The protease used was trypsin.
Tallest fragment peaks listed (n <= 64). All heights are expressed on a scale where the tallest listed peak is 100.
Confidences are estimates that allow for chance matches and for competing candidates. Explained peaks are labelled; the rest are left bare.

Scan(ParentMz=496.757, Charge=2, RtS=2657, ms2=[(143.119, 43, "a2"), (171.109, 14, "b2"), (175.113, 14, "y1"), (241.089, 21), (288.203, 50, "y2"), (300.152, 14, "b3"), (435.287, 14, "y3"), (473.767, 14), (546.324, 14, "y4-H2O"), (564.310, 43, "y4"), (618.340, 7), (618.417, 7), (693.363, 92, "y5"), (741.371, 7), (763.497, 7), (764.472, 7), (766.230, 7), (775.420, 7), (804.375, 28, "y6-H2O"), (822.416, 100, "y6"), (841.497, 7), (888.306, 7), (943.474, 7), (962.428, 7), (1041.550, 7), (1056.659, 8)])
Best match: GLEEEFLR 0.90; else GLEEEFIR 0.10
The sequence fits with Ile and with Leu.
Modifications: none | Backbone bonds with an ion: 6 of 7 | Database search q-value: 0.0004 | Precursor neutral mass: 991.499 Da | Order not shown by the fragments: G1-L2